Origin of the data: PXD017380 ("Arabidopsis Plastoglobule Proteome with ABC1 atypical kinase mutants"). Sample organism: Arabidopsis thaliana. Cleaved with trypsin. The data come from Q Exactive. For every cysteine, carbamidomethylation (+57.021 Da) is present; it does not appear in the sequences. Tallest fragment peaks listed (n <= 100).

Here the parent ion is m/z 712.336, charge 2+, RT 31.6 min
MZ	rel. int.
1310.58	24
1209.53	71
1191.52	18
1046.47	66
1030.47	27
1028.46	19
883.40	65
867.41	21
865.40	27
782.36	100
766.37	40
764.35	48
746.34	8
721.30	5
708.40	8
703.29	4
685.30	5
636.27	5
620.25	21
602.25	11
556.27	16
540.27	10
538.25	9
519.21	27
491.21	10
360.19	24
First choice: LTYYTP(ox)EYETK, probability 35%
Identified fragments:
y6	782.36
y9	1209.53
y8	1046.47
y7	883.40
y6-H2O	764.35
y7-H2O	865.40
b3-H2O	360.19
y10	1310.58
y8-H2O	1028.46
y9-H2O	1191.52
y4	540.27